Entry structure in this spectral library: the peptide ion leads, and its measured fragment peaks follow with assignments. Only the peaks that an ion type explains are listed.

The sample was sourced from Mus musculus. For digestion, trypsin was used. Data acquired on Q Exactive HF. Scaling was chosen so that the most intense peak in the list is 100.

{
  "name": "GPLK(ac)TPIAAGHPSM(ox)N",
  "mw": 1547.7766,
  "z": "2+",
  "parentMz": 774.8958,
  "mz_values": [126.091, 127.087, 155.081, 240.171, 268.165, 280.093, 337.163, 369.212, 381.249, 400.182, 438.271, 464.178, 511.322, 521.306, 539.317, 547.296, 658.258, 729.299, 800.333, 946.466, 1010.469, 1047.518, 1111.508],
  "intensity_values": [100, 31, 41, 11, 25, 8, 7, 23, 13, 19, 30, 52, 9, 25, 23, 61, 16, 12, 23, 46, 71, 22, 30],
  "assignment": ["Imm-K(ac)-NH3", "a2", "b2", "a3", "b3", "y2", "int AAGH", "int K(ac)TP", "int PLK(ac)", "y4-CH4SO", "b4", "y4", "a5", "b5-H2O", "b5", "int PIAAGH", "y6", "y7", "y8", "y10-CH4SO", "y10", "y11-CH4SO", "y11"]
}
Certainty: very high, 99%